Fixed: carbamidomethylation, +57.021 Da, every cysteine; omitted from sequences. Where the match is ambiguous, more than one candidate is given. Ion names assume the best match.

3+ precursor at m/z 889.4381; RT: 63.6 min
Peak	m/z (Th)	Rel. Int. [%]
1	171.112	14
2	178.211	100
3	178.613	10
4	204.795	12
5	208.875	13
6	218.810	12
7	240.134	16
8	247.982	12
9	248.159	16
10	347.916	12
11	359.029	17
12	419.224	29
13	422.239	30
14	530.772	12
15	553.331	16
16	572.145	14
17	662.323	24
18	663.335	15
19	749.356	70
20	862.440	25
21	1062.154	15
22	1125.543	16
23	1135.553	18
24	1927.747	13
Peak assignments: 171.112 is b2, 240.134 is b3-H2O, 248.159 is y2, 419.224 is y4, 553.331 is b6-H2O, 662.323 is y6, 749.356 is y7, 862.440 is y8, 1135.553 is y10
Best hit: VASISLPTSCASAGTQCLISGWGNTK, probability 90%
Monoisotopic mass: 2665.2840 Da | Protein: Serine protease 1 (PRSS1, P00760) | Protein's organism: Bos taurus

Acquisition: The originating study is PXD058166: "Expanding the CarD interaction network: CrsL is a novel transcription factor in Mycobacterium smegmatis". The sample under study is from Mycolicibacterium smegmatis. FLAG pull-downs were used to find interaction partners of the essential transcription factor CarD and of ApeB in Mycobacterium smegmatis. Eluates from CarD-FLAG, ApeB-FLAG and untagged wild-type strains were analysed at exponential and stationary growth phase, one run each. Sample details: material: cells; genotype: CarD-FLAG; treatment: anhydrotetracycline induction; dose: 1 ng/mL anhydrotetracycline; time: exponential phase (6 h); medium: Middlebrook 7H9 with 0.2% glycerol and 0.05% Tween 80; extract: anti-FLAG immunoprecipitation eluate. The peptides result from digestion with trypsin. The instrument was Orbitrap Fusion Lumos, and the fragmentation method was HCD.